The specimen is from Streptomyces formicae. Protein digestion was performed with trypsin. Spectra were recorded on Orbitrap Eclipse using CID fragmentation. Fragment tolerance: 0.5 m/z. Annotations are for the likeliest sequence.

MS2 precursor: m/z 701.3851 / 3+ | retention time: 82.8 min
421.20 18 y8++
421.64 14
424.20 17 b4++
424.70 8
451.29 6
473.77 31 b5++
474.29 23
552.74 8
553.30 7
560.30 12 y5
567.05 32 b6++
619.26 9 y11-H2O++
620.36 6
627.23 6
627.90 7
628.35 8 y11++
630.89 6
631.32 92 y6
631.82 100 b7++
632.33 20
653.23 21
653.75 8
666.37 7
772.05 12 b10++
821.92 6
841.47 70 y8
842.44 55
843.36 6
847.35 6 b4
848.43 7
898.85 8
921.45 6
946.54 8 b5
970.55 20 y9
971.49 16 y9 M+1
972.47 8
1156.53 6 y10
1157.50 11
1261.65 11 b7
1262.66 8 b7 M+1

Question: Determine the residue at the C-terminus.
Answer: The residue is arginine (R).

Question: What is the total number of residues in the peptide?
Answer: It has 15 residues.

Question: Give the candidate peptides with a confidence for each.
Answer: {"[+304.2071]-HLYEVWEPLAVQASR": "almost certain, 99%"}

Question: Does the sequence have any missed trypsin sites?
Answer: None were missed.

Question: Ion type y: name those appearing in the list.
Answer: y5, y6, y8, y9, y10 and y11.

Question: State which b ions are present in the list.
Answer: b4, b5, b6, b7 and b10.